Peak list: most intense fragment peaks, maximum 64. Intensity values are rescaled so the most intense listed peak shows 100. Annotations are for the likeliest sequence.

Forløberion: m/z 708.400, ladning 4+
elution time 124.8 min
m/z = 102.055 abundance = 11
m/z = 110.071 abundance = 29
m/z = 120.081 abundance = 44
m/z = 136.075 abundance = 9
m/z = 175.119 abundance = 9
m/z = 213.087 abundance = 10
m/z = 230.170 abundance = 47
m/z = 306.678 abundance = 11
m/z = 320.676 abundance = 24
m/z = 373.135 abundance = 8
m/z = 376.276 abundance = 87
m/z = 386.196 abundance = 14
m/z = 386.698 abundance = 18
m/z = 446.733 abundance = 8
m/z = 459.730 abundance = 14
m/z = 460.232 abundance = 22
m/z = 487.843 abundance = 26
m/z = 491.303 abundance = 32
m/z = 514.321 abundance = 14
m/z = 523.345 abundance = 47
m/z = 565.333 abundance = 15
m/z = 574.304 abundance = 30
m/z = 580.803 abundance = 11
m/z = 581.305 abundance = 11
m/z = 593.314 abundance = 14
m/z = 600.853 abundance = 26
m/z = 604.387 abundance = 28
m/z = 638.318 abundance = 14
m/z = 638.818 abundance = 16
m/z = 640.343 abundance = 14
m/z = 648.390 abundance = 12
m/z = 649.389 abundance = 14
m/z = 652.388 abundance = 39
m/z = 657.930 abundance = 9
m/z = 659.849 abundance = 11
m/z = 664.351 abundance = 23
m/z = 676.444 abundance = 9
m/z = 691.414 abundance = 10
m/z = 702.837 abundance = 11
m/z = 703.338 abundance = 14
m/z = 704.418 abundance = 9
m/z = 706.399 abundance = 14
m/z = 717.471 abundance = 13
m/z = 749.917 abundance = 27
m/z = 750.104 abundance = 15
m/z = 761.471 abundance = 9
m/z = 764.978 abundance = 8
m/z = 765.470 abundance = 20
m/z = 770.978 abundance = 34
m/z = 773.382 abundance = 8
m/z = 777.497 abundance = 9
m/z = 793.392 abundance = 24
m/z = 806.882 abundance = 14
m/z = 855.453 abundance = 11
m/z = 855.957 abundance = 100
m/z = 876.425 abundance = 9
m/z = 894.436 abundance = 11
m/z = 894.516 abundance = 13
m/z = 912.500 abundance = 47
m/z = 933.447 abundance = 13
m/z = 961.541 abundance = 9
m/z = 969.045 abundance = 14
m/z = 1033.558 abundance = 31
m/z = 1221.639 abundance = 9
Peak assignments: 855.957 b12(2+), 376.276 y1, 523.345 y2, 912.500 b13(2+), 230.170 intact tag, 120.081 F immonium, 652.388 y3, 1033.558 b15(2+), 574.304 b3, 749.917 b10(2+), 600.853 b7(2+), 765.470 y4, 565.333 b6(2+), 969.045 b14(2+), 706.399 b9(2+), 894.516 y5, 102.055 E immonium, 213.087 int. DP
Proposed peptides:
- (tmt)-TQDPTK(tmt)APNSPDILEIEFK(tmt) - very high
Formula: C119[13C]12H211N26[15N]3O39; Monoisotopic mass: 2829.5733 Da; Cleavages seen: 12 of 18; Protein: argininosuccinate synthase (ASS1, A0ABI7Y4R5); Position in protein: 261-279; Order not fixed by the main ion series: T1-D3, P4-K6, P8-N9, P11-D12

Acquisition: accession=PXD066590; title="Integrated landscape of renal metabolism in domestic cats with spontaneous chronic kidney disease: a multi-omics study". The sample originates from Felis catus. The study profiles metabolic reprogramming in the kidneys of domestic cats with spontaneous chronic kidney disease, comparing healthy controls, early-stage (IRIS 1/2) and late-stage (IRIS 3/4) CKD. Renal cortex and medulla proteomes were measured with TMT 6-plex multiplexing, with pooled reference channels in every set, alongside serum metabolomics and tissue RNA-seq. Recorded for this sample: material: kidney medulla. Digestion enzyme: trypsin. Measurements were performed with Orbitrap Fusion Lumos as the instrument.